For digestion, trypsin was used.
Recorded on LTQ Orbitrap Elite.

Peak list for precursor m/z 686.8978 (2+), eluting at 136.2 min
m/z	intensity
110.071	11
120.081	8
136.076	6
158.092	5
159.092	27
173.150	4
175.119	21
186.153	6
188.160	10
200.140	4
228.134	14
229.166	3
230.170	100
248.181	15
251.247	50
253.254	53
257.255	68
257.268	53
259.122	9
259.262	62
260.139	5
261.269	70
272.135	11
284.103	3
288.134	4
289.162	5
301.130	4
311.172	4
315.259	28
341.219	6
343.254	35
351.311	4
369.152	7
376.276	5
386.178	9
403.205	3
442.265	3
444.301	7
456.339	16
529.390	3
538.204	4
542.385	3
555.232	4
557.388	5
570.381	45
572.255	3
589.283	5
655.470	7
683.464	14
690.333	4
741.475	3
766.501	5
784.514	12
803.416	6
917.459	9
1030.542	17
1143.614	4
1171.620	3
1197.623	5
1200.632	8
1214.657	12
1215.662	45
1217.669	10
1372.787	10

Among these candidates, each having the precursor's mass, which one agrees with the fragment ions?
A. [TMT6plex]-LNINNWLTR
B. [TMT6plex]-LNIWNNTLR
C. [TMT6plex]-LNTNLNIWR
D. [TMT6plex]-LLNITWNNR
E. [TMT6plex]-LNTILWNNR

[TMT6plex]-LLNITWNNR, option D. b and y ions matched in the spectrum: 5 for A, 5 for B, 3 for C, 13 for D and 7 for E.

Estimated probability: 0.99
Fragment ions: 175.12 y1 +R, 289.16 y2 +N, 403.21 y3 +N, 589.28 y4 +W, 690.33 y5 +T, 803.42 y6 +I, 917.46 y7 +N, 1030.54 y8 +L, 343.25 b1 +[TMT6plex]-L, 456.34 b2 +L, 570.38 b3 +N, 683.46 b4 +I, 784.51 b5 +T, 158.09 y1-NH3, 272.14 y2-NH3, 386.18 y3-NH3, 572.26 y4-NH3, 766.50 b5-H2O, 315.26 a1, 542.39 a3, 655.47 a4, 1372.79 precursor, 341.22 int. LNI, 442.27 int. LNIT, 159.09 Imm-W, 230.17 tag ion